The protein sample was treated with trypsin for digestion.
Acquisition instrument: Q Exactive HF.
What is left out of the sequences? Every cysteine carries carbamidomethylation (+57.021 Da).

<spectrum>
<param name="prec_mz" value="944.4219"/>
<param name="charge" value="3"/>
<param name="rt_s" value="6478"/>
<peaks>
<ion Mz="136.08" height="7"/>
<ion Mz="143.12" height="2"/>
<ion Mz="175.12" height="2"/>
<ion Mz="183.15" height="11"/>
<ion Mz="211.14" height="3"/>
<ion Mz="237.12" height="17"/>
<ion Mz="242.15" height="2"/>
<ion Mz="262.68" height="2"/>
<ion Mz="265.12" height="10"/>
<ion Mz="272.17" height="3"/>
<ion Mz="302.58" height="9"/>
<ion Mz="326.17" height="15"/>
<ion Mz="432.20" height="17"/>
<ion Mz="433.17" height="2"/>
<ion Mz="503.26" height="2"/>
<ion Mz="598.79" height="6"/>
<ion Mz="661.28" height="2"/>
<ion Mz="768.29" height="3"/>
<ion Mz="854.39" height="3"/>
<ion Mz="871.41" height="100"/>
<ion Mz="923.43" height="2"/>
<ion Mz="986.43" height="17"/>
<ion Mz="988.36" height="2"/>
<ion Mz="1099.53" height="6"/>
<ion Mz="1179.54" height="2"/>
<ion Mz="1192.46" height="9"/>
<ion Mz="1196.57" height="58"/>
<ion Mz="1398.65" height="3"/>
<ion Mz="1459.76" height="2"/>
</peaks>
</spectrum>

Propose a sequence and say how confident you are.
TYMDAGEYGFGLQAMPLDPLNDCPR, probability 0.99

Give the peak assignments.
Imm-Y at 136.08; y1 at 175.12; PL-CO internal at 183.15; PL internal at 211.14; a2 at 237.12; LQ internal at 242.15; b2 at 265.12; y2 at 272.17; PLD internal at 326.17; y3 at 432.20; y10²⁺ at 598.79; y5 at 661.28; b7 at 768.29; y7-NH3 at 854.39; y7 at 871.41; y8 at 986.43; b9 at 988.36; y9 at 1099.53; y10-NH3 at 1179.54; b11 at 1192.46; y10 at 1196.57; y12 at 1398.65

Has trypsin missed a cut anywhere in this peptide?
Missed cleavages: none.